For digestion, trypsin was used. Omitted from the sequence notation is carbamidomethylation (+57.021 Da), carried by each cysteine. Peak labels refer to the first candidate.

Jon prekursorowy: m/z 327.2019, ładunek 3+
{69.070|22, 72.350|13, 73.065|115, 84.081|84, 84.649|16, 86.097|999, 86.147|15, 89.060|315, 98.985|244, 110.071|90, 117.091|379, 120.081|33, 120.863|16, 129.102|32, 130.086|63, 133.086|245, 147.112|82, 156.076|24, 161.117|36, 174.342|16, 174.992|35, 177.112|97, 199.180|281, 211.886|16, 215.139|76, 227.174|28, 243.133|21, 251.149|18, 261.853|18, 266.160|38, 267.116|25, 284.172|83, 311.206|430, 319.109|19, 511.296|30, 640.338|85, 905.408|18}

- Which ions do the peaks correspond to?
  147.112 y1 +K
284.172 y2 +H
511.296 y4 +NL
640.338 y5 +E
227.174 b2 +LI
129.102 y1-H2O
130.086 y1-NH3
266.160 y2-H2O
199.180 a2
215.139 int. LE-CO
243.133 int. LE
251.149 int. LH
84.081 immonium K-NH3
86.097 immonium L/I
110.071 immonium H

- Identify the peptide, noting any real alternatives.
  #1 LILENLHK, 98%

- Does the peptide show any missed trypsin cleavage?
  It has none.

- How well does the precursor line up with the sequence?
  Computed m/z 327.2027, giving -2.4 ppm error.